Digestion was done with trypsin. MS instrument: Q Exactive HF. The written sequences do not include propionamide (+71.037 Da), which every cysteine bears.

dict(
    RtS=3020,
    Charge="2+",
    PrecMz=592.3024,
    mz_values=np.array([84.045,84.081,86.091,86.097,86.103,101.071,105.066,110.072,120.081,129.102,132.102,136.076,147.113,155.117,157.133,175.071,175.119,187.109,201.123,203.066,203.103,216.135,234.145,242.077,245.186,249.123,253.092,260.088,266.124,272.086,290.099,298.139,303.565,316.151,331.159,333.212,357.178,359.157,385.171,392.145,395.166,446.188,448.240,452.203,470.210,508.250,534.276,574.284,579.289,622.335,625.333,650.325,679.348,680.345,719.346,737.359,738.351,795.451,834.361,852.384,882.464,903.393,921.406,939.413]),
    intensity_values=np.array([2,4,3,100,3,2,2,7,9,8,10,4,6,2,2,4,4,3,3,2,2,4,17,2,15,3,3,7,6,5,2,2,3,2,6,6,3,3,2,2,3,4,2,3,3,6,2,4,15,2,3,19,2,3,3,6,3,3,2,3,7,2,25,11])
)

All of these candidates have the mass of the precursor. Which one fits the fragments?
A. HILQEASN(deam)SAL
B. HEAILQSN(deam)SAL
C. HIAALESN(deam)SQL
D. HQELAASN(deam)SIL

D, namely HQELAASN(deam)SIL.

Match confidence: 0.99
Fragment ions:
132.102 → y1
245.186 → y2
534.276 → y5
266.124 → b2
395.166 → b3
508.250 → b4
579.289 → b5
650.325 → b6
737.359 → b7
852.384 → b8
939.413 → b9
470.210 → b9 2+
719.346 → b7-H2O
921.406 → b9-H2O
175.071 → internal-SN(deam)-CO
201.123 → internal-SI
203.066 → internal-SN(deam)
272.086 → internal-SN(deam)S-H2O
290.099 → internal-SN(deam)S
298.139 → internal-N(deam)SI-H2O
316.151 → internal-N(deam)SI
84.045 → imm E-H2O
86.097 → imm L/I
101.071 → imm Q
110.072 → imm H